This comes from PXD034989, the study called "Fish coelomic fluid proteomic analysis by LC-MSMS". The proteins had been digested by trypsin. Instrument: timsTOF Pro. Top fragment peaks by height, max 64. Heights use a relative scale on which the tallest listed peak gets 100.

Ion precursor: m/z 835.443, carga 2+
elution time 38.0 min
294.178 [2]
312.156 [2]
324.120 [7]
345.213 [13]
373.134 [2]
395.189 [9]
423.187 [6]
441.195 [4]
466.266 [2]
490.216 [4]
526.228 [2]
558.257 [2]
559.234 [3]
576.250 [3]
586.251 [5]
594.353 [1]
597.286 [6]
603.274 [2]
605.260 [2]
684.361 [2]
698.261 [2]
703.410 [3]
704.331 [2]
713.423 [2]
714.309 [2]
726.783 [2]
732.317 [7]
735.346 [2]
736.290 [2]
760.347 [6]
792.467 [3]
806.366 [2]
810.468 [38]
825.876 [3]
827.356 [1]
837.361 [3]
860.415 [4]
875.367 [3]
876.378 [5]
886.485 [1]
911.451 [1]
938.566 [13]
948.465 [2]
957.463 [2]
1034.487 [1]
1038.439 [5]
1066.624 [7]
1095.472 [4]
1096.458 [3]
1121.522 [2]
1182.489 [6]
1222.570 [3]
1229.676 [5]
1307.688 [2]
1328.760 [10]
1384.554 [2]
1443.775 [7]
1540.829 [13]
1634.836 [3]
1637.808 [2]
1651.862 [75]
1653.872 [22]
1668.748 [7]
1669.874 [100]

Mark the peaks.
312.156 int. PDV | 324.120 b(3)-H2O | 345.213 y(3) | 423.187 b(4)-H2O | 441.195 b(4) | 466.266 int. PPTGL | 586.251 b(5)-H2O | 603.274 int. PDVYQ | 713.423 y(7) | 714.309 b(6)-H2O | 732.317 b(6) | 792.467 y(8)-H2O | 810.468 y(8) | 860.415 b(7) | 938.566 y(9) | 957.463 b(8) | 1066.624 y(10) | 1229.676 y(11) | 1328.760 y(12) | 1443.775 y(13) | 1540.829 y(14) | 1669.874 p

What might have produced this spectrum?
EPDVYQKPPTGLPTK
Reliability: firm, 99%

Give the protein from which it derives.
Adhesive plaque matrix protein-like (LOC109055520, A0A8C1Q9V8, Cyprinus carpio), residues 275 to 289; the same sequence is also encoded elsewhere (other genes: 4).